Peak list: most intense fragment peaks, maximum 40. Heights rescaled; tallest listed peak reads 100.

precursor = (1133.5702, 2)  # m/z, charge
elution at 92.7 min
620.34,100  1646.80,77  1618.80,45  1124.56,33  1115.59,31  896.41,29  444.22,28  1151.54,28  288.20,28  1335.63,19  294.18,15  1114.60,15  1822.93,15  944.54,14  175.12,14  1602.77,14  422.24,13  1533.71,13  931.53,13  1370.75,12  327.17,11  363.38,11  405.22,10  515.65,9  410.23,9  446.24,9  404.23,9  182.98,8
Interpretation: EASRPPEEPSAPSPTLPTQFK [probable]
Theoretical neutral mass: 2265.1277 Da | Error: -0.8 ppm | Intensity explained: 78% | Cleavages seen: 8 of 20 | Protein match: Negative elongation factor A (Nelfa, Q8BG30) | Residues: 351-371 | Measured neutral mass: 2265.126 Da
Explained peaks:
294.18,y2
327.17,internal PTQ
405.22,y3-17
422.24,y3
444.22,b4
620.34,y5
896.41,b8
931.53,y8
1115.59,y10
1124.56,precursor-18^2
1151.54,b11
1335.63,b13
1370.75,y13
1533.71,b15
1618.80,a16
1646.80,b16
1822.93,y17

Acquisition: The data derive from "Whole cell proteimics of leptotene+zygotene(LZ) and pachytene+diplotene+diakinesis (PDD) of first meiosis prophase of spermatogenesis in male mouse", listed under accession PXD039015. The sample was obtained from Mus musculus. The sample was digested using trypsin. Spectra from Q Exactive Plus, fragmentation method HCD.